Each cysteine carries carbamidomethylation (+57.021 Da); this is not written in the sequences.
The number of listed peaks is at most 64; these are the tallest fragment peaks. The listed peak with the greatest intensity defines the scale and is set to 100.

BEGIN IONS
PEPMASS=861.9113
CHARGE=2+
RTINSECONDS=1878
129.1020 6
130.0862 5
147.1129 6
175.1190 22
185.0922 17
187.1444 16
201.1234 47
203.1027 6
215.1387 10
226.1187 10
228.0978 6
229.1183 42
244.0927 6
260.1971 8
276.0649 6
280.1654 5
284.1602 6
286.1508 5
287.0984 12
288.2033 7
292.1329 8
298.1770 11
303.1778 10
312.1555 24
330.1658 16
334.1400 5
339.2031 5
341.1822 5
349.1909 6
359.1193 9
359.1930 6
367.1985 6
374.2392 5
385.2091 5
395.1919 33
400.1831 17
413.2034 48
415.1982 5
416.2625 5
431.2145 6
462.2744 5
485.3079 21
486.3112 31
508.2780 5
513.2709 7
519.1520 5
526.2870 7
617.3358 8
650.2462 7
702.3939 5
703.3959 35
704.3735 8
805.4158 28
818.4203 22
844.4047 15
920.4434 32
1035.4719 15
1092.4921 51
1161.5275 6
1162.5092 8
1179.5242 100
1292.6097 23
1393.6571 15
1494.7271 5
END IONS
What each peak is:
* 175.1190 = y1 +R
* 303.1778 = y2 +Q
* 416.2625 = y3 +I
* 617.3358 = y5 +SN
* 704.3735 = y6 +S
* 805.4158 = y7 +T
* 920.4434 = y8 +D
* 1035.4719 = y9 +D
* 1092.4921 = y10 +G
* 1179.5242 = y11 +S
* 1292.6097 = y12 +L
* 1393.6571 = y13 +T
* 229.1183 = b2 +DL
* 330.1658 = b3 +T
* 431.2145 = b4 +T
* 286.1508 = y2-NH3
* 312.1555 = b3-H2O
* 413.2034 = b4-H2O
* 526.2870 = b5-H2O
* 201.1234 = a2
* 185.0922 = internal-TT-H2O
* 187.1444 = internal-LT-CO
* 203.1027 = internal-TT
* 215.1387 = internal-LT
* 359.1930 = internal-TLSG
Putative peptide: DLTTLSGDDTSSNIQR (near certain, 99%)
Mods: none
Formula: C68H115N21O31
Calculated monoisotopic mass: 1721.8068 Da
Precursor error: +0.7 ppm
From protein: Deoxyribose-phosphate aldolase (DERA, Q9Y315)
Precursor neutral mass: 1721.808 Da
Order not shown by the fragments: D1-L2, S12-N13

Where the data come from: The material is from Homo sapiens. Recorded for this sample: clinical group: histologically normal; time: adult; material: monocytes; extract: basic reversed-phase peptide fractionation; method: basic reversed-phase fractionation, LTQ Orbitrap Elite; fraction: 24. Precursors were fragmented using HCD.